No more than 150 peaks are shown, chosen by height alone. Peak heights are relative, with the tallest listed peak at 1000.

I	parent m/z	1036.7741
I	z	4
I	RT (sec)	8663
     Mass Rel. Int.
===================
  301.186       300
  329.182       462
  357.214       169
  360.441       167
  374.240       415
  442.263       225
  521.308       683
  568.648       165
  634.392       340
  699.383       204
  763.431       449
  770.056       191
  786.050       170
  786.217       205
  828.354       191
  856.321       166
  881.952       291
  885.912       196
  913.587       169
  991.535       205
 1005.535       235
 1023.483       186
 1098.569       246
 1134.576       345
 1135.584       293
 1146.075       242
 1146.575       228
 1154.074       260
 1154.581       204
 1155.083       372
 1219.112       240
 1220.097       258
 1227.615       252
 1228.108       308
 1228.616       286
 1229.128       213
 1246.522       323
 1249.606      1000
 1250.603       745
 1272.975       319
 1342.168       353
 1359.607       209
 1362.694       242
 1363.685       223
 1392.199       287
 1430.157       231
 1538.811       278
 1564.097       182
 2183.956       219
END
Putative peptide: TNIPFLQNVLSNHQFLHSTVDTQFIDENQELFNLK [90%]
Molecular formula: C187H283N49O58
Explained intensity: 43%
Cleavages seen: 9 of 34
Protein match: Pyruvate carboxylase (PC, A0A671YZ76)
Precursor neutral mass: 4143.067 Da
What each peak is: 301.186 (a(3)), 329.182 (b(3)), 357.214 (y(3)-NH3), 374.240 (y(3)), 521.308 (y(4)), 634.392 (y(5)), 699.383 (int(PFLQNV)), 763.431 (y(6)), 1005.535 (y(8)), 1134.576 (y(9)), 1135.584 (y(9) isotope), 1249.606 (y(10)), 1250.603 (y(10) isotope), 1362.694 (y(11)), 1363.685 (y(11) isotope)

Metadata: Origin (species): Sparus aurata. Conditions of this sample: material: liver; trial: overcrowding; time: 54 days. Proteins were cut into peptides with trypsin. MS used: Q Exactive.